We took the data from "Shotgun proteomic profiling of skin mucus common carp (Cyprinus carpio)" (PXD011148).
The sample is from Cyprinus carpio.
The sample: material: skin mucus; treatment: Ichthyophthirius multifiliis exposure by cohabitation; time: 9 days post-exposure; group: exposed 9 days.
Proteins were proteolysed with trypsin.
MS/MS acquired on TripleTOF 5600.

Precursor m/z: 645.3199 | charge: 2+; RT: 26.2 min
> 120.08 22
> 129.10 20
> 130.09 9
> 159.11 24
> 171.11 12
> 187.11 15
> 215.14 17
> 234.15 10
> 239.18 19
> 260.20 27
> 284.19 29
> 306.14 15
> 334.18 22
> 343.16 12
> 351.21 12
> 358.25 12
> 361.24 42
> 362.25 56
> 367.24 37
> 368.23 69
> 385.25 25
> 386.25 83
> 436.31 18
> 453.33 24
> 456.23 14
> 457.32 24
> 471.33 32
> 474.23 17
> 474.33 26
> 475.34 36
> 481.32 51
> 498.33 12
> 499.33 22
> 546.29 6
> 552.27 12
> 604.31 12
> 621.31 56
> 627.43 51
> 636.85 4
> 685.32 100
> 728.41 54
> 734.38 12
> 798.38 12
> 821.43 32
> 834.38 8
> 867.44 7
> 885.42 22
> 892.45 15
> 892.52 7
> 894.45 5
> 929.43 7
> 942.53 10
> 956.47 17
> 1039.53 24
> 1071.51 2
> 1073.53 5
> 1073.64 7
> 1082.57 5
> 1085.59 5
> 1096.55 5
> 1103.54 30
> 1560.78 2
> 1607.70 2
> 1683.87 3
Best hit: SVFASLPHM[Oxidation]ER (99%)
Modified residues: oxidation on M9 | Molecular formula: C56H88N16O17S | Share of listed intensity explained: 24% | Bonds covered: 5 of 10 | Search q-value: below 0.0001 | Measured neutral mass: 1288.625 Da | Residues the ladder does not order: S1-V2, P7-R11
Annotated peaks: 685.32 = y(5), 343.16 = y(5)++, 798.38 = y(6), 885.42 = y(7), 956.47 = y(8), 1103.54 = y(9), 552.27 = y(9)++, 187.11 = b(2), 334.18 = b(3), 1039.53 = y(9)-CH4SO, 474.23 = b(5)-H2O, 821.43 = b(8)-H2O, 120.08 = Imm-F